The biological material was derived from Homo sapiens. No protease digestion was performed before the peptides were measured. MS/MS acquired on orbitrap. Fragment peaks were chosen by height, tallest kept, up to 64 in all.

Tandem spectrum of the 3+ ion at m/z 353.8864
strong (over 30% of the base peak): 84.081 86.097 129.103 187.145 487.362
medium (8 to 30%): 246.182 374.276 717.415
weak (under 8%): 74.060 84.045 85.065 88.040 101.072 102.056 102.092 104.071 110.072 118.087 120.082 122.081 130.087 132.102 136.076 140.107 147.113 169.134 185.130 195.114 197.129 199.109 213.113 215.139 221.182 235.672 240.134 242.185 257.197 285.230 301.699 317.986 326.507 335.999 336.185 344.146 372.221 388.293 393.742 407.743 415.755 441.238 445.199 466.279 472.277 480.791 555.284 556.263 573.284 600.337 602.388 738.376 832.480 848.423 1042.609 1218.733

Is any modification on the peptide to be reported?
No, there is none to report.

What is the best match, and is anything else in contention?
KTIDDLKKV, very high, 99%

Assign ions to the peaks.
74.060  imm(T)
84.081  imm(K-NH3)
86.097  imm(L/I)
88.040  imm(D)
118.087  y1
235.672  y4-NH3++
246.182  y2
301.699  y5++
344.146  int(IDD)
374.276  y3
407.743  b7++
415.755  y7++
441.238  b4-NH3
466.279  y8++
487.362  y4
555.284  b5-H2O
556.263  b5-NH3
573.284  b5
602.388  y5
717.415  y6

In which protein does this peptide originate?
Unconventional prefoldin RPB5 interactor 1 (URI1, O94763), residues 126 to 134.

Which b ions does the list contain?
b5 and b7.

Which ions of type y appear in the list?
y1, y2, y3, y4, y5, y6, y7 and y8.